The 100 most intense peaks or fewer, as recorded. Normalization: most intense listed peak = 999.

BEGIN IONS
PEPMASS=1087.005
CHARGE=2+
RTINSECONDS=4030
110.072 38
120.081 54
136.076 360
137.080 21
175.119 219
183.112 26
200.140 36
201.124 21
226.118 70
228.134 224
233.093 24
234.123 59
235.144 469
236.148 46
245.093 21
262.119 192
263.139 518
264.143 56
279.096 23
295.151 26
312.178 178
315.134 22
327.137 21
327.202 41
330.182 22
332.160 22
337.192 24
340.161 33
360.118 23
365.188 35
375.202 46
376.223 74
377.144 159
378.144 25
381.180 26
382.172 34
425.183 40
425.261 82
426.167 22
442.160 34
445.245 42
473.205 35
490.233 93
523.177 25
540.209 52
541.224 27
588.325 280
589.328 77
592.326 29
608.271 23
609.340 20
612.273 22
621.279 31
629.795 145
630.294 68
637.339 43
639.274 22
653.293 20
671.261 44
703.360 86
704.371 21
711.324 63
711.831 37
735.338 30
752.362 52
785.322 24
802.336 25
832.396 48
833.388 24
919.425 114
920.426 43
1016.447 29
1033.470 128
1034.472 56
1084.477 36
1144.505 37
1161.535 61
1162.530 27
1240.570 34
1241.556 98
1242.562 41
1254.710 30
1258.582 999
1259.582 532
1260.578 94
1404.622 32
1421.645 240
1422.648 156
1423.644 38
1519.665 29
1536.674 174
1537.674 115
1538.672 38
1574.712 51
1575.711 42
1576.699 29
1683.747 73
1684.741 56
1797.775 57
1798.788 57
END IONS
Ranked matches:
- YVINFDYPQNSEDYIHR | confident
Mods: none | Chemical formula: C99H137N25O31 | Explained intensity: 88% | From protein: ATP-dependent RNA helicase p62 (Rm62, P19109) | Location: 601-617 | Taxon: Drosophila melanogaster | Precursor neutral mass: 2171.995 Da
Peak annotations:
| m/z | ion |
|---|---|
| 1258.582 | y10 |
| 1259.582 | y10 M+1 |
| 263.139 | b2 |
| 235.144 | a2 |
| 136.076 | immonium Y |
| 588.325 | y4 |
| 1421.645 | y11 |
| 228.134 | internal IN |
| 175.119 | y1 |
| 262.119 | internal NF |
| 312.178 | y2 |
| 1536.674 | y12 |
| 377.144 | internal NFD |
| 1422.648 | y11 M+1 |
| 629.795 | y10 2+ |
| 1033.470 | y8 |
| 1537.674 | y12 M+1 |
| 919.425 | y7 |
| 1241.556 | y10-NH3 |
| 1260.578 | y10 M+2 |
| 490.233 | internal INFD |
| 425.261 | y3 |
| 589.328 | y4 M+1 |
| 376.223 | b3 |
| 1683.747 | y13 |
| 226.118 | internal PQ |
| 630.294 | y10 2+ M+1 |
| 711.324 | y11 2+ |
| 1161.535 | y9 |
| 234.123 | internal NF-CO |
| 1797.775 | y14 |
| 1798.788 | y14 M+1 |
| 1684.741 | y13 M+1 |
| 1034.472 | y8 M+1 |
| 264.143 | b2 M+1 |
| 120.081 | immonium F |
| 540.209 | internal NFDY |
| 752.362 | b6 |
| 832.396 | y6 |
| 236.148 | a2 M+1 |
| 375.202 | internal INF |
| 671.261 | internal PQNSED |
| 637.339 | b5 |
| 920.426 | y7 M+1 |
| 1242.562 | y10-NH3 M+1 |
| 327.202 | internal VIN |
| 1423.644 | y11 M+2 |
| 110.072 | immonium H |
| 1538.672 | y12 M+2 |
| 1144.505 | y9-NH3 |
| 711.831 | y11 2+ M+1 |
| 200.140 | internal IN-CO |
| 1240.570 | y10-H2O |
| 340.161 | internal PQN |
| 1404.622 | y11-NH3 |
| 621.279 | y10-NH3 2+ |
| 735.338 | b6-NH3 |
| 1016.447 | y8-NH3 |
| 1162.530 | y9 M+1 |
| 295.151 | y2-NH3 |
| 378.144 | internal NFD M+1 |
| 279.096 | internal DY |
| 426.167 | internal FDY |
| 137.080 | immonium Y M+1 |
| 609.340 | a5 |

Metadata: Sample origin: Drosophila melanogaster. Peptides were produced with trypsin as the protease. Note that the data were acquired on Q Exactive with HCD fragmentation.